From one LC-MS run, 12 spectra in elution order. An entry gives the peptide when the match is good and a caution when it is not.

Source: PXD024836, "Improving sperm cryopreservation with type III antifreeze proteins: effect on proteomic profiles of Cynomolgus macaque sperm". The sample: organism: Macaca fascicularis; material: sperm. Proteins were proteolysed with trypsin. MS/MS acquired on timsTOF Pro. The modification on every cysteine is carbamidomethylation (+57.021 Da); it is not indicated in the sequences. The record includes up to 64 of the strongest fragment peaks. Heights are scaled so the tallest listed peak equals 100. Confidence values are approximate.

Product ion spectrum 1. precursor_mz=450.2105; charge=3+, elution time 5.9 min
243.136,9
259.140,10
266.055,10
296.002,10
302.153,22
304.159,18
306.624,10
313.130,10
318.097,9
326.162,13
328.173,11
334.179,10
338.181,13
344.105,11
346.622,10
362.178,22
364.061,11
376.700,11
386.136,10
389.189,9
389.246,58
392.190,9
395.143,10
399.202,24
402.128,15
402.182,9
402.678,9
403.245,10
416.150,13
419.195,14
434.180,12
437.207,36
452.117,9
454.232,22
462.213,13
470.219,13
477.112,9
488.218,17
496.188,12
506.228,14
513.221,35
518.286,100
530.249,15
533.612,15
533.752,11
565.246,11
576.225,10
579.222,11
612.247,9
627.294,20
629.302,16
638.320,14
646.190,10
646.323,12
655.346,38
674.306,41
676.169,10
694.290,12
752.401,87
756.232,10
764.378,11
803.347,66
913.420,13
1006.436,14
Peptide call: QQPT[Dehydrated]CPHELTR (confidence 85%)
Assignments: y4 at 518.286, y6 at 752.401, y3 at 389.246, y5 at 655.346, b4 at 437.207, b4-H2O at 419.195, y5-NH3 at 638.320, b6 at 694.290, y5(2+) at 328.173, b5-H2O at 579.222, y6(2+) at 376.700, internal-CPH at 395.143, y2-NH3 at 259.140

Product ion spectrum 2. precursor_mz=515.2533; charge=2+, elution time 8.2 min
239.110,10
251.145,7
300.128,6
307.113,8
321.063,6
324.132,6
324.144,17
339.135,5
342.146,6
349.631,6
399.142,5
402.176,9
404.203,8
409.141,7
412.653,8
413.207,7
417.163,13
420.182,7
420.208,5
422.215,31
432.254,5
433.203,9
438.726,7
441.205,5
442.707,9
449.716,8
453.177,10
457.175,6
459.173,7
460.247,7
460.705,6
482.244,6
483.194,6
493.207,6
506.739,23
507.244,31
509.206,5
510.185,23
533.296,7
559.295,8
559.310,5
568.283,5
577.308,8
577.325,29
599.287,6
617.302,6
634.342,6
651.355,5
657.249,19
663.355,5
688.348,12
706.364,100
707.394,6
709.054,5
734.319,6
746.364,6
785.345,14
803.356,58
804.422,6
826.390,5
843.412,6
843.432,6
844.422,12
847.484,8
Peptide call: WHETLTSR (confidence 50%)
Assignments: y6 at 706.364, y7(2+) at 422.215, y5 at 577.325, precursor-NH3(2+) at 506.739, b2 at 324.144, y6-H2O at 688.348, b3 at 453.177, y7-H2O(2+) at 413.207, y7 at 843.432, y5-H2O at 559.310, y7-NH3 at 826.390

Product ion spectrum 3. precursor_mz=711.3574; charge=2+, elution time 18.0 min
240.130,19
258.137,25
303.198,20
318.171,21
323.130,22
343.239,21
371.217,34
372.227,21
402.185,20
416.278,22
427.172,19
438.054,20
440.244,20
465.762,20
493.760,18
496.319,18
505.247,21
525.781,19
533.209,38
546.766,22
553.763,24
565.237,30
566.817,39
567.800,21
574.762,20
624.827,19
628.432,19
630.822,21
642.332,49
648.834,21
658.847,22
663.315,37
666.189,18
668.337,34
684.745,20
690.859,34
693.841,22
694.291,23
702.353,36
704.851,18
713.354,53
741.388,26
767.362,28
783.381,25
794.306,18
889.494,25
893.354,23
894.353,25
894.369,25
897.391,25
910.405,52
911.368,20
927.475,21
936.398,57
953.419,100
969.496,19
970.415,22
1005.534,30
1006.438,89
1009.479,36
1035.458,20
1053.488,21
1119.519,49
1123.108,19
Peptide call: SSDKDTCVLLVGK (confidence 70%)
Assignments: b9 at 1006.438, b10 at 1119.519, y10(2+) at 566.817, b5 at 533.209, precursor-H2O(2+) at 702.353, b8 isotope at 894.353, b8 at 893.354, y4 at 416.278, y3 at 303.198, y6 at 628.432, y9-H2O(2+) at 493.760

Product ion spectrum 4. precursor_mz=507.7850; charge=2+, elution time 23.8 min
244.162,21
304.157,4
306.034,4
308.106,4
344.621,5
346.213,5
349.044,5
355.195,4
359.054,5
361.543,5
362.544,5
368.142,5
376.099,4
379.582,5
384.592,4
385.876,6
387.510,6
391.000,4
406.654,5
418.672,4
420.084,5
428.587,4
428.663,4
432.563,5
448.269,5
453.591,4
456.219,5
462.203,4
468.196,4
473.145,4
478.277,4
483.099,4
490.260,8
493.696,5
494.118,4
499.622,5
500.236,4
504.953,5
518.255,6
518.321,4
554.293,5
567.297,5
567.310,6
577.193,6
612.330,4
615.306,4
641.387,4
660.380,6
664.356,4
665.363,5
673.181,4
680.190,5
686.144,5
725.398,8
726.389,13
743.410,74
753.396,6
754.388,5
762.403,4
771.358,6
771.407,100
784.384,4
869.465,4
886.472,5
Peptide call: unassigned

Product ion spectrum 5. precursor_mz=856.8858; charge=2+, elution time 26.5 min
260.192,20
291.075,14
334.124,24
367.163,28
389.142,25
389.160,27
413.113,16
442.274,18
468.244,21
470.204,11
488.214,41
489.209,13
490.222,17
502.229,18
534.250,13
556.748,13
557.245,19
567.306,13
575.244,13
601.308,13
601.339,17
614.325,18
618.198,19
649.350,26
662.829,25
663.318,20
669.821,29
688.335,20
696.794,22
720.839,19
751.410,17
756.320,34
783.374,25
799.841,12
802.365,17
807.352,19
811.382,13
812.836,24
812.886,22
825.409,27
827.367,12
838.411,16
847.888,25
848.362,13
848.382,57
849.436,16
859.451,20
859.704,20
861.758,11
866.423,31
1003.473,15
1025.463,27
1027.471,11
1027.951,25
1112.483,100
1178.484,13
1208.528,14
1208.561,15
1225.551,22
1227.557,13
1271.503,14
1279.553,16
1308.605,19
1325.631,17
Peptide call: VCEVLSCDHNGGLPR (confidence 99%)
Assignments: y10 at 1112.483, precursor-NH3(2+) at 848.382, b4 at 488.214, y9 at 1025.463, b3 at 389.142, y12(2+) at 662.829, precursor-H2O(2+) at 847.888, y11 at 1225.551, b6 at 688.335, y14(2+) at 807.352, internal-CEVL at 502.229, y4 at 442.274, y11-NH3 at 1208.561, b11 at 1271.503, b7 at 848.362, y10(2+) at 556.748, b5 at 601.308, b4-H2O at 470.204

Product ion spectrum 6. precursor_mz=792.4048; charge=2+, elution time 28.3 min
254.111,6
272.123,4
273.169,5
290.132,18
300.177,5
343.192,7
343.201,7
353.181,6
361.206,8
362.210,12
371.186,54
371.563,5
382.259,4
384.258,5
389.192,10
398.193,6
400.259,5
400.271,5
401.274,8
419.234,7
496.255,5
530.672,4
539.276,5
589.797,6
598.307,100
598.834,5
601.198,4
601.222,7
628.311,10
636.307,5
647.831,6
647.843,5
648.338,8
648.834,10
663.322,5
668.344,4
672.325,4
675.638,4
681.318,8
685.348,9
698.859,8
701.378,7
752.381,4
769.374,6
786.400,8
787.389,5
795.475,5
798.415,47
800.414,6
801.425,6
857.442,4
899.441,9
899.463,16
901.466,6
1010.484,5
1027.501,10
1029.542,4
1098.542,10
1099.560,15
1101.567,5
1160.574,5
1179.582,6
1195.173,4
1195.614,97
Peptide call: STTVPAQTPWDKPR (confidence 90%)
Assignments: y10(2+) at 598.307, y10 at 1195.614, b4-H2O at 371.186, y6 at 798.415, b3 at 290.132, y7 at 899.463, b12-H2O(2+) 2nd isotope at 648.834, y9 at 1098.542, b7 at 685.348, b12-H2O(2+) isotope at 648.338, b8 at 786.400, y5 at 701.378, b8-NH3 at 769.374, b12-H2O(2+) at 647.831, y10-NH3(2+) at 589.797, b6-H2O at 539.276, y11(2+) at 647.843, y8-NH3 at 1010.484, y3 at 400.271, b3-H2O at 272.123

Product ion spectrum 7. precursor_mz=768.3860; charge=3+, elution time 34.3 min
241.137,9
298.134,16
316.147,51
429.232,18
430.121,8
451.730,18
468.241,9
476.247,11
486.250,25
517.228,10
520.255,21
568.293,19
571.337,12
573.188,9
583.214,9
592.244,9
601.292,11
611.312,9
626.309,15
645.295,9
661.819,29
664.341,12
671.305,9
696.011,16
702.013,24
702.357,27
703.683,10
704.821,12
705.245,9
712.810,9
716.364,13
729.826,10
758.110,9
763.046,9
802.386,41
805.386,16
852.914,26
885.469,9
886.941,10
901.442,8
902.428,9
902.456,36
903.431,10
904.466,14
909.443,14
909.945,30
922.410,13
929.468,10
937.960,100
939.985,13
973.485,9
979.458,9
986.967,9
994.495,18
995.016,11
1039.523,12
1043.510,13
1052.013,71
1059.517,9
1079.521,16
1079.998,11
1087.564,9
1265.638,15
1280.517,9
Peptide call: TVDLGLTGN[Deamidated]HGVVHPSLADSANK (confidence 90%)
Assignments: y19(2+) at 937.960, y21(2+) at 1052.013, b3 at 316.147, y16(2+) at 802.386, y9 at 902.456, y18(2+) isotope at 909.945, y17(2+) at 852.914, b5 at 486.250, y10(2+) at 520.255, b4 at 429.232, y9(2+) at 451.730, y20(2+) at 994.495, y8 at 805.386, b3-H2O at 298.134, y18(2+) at 909.443, y14(2+) at 716.364, y21-NH3(2+) at 1043.510, y10 at 1039.523, y5-NH3 at 517.228, y19-NH3(2+) at 929.468, b5-H2O at 468.241, b18(2+) at 885.469

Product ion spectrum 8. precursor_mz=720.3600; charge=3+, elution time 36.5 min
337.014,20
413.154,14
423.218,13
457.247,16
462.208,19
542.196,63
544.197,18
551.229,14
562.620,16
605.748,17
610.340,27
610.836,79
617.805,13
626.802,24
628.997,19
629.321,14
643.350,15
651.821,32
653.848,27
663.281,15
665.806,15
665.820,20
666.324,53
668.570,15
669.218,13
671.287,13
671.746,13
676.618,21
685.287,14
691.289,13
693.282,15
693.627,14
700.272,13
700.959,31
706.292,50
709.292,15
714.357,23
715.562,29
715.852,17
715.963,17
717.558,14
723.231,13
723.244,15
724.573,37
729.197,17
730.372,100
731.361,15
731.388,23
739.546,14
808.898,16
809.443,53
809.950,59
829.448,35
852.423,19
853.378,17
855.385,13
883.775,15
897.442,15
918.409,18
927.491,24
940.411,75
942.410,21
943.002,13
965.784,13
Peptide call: MGSHEPTISPLT[Dehydrated]PVSVSPANR (confidence 35%)
Assignments: y7 at 730.372, b9 at 940.411, b5 at 542.196, y16(2+) isotope at 809.950, y16(2+) at 809.443, y8 at 829.448, y12(2+) at 610.340, y13(2+) at 653.848, precursor-H2O(3+) at 714.357, b13(2+) at 665.820, b8 at 853.378, y4 at 457.247, y6 at 643.350, b4 at 413.154

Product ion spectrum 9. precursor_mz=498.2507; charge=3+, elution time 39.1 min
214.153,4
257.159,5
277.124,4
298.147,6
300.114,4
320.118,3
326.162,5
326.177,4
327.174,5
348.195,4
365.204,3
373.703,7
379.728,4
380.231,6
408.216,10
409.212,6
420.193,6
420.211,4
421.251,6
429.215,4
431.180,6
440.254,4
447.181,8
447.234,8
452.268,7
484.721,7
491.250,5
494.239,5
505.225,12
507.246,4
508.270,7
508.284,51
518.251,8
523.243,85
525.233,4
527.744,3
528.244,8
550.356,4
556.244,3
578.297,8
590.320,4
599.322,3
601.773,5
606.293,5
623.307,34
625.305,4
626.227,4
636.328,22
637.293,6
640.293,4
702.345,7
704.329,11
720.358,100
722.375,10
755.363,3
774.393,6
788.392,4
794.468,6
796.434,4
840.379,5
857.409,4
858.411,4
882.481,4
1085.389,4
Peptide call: QS[Dehydrated]PLDIHPDSFVR (confidence 50%); QSPLD[Dehydrated]IHPDSFVR (confidence 40%)
The peaks do not settle the modification site.
Assignments (best match): y6 at 720.358, b5 at 523.243, y4 at 508.284, y5 at 623.307, b6 at 636.328, b4 at 408.216, internal-PDSF at 447.181, b9-NH3(2+) at 484.721, y6-H2O at 702.345, y3 at 421.251, y4-NH3 at 491.250, y2-NH3 at 257.159, b11-NH3(2+) at 601.773, y7-H2O(2+) at 420.211, b3-H2O at 277.124, y7 at 857.409, internal-PDS at 300.114, y7(2+) at 429.215, b10-H2O(2+) at 527.744

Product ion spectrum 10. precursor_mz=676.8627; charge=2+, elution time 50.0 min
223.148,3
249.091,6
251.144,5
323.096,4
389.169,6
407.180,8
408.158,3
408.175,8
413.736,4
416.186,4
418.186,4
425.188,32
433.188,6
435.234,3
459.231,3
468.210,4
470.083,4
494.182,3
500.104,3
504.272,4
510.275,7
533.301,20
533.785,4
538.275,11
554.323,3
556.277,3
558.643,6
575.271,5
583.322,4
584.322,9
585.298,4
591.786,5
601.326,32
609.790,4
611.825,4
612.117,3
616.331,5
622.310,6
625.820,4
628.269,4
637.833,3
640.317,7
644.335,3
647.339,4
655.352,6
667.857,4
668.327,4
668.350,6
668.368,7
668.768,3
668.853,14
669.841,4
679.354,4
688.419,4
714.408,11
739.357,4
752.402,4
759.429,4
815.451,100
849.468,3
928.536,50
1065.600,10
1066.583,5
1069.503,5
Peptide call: WTHITIPESLR (confidence 99%)
Assignments: y7 at 815.451, y8 at 928.536, b3 at 425.188, y5 at 601.326, y9(2+) at 533.301, y6 at 714.408, b4 at 538.275, y9 at 1065.600, b3-H2O at 407.180, a4 at 510.275, precursor-NH3(2+) at 668.350, y4 at 504.272, y5-H2O at 583.322, precursor-H2O(2+) at 667.857, b6 at 752.402

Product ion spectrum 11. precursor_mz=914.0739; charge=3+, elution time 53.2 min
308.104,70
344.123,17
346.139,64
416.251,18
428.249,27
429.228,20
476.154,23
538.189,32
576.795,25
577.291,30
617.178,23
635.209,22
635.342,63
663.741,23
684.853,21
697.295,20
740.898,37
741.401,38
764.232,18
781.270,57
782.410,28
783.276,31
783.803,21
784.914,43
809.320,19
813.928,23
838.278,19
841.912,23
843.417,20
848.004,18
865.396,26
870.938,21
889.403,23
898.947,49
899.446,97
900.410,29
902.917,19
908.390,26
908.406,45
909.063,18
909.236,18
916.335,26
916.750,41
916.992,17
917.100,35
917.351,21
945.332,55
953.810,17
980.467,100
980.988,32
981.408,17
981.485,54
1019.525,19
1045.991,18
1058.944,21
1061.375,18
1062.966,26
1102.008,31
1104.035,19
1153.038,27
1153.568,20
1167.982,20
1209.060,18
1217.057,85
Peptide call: FCETNEYGGN[Deamidated]SLSKPCIFPSIYR (confidence 60%)
Assignments: y17(2+) at 980.467, y16(2+) isotope at 899.446, y21(2+) at 1217.057, b2 at 308.104, y5 at 635.342, b6 at 781.270, y16(2+) at 898.947, precursor-NH3(3+) at 908.406, y12(2+) isotope at 741.401, y12(2+) at 740.898, b4 at 538.189, y19(2+) at 1102.008, y9(2+) isotope at 577.291, y6 at 782.410, y9(2+) at 576.795, y14(2+) at 841.912, b5-NH3 at 635.209, b6-NH3 at 764.232

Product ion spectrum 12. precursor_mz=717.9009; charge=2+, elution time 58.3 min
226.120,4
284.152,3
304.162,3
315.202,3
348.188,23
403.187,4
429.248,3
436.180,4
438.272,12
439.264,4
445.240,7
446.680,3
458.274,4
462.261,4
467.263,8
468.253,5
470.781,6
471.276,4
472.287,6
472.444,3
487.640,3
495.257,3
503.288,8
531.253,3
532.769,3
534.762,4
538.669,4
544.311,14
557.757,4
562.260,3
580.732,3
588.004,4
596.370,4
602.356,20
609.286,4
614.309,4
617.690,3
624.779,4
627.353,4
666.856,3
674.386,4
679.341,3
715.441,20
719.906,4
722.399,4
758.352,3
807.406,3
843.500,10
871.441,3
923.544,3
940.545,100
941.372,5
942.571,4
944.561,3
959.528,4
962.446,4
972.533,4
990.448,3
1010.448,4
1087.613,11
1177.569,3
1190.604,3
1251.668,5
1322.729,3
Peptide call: IAYFPQIVSVAAR (confidence 99%)
Assignments: y9 at 940.545, b3 at 348.188, y6 at 602.356, y7 at 715.441, y10(2+) at 544.311, y10 at 1087.613, y8 at 843.500, a4 at 467.263, y5 at 503.288, y9(2+) at 470.781, y9-NH3(2+) at 462.261, b4 at 495.257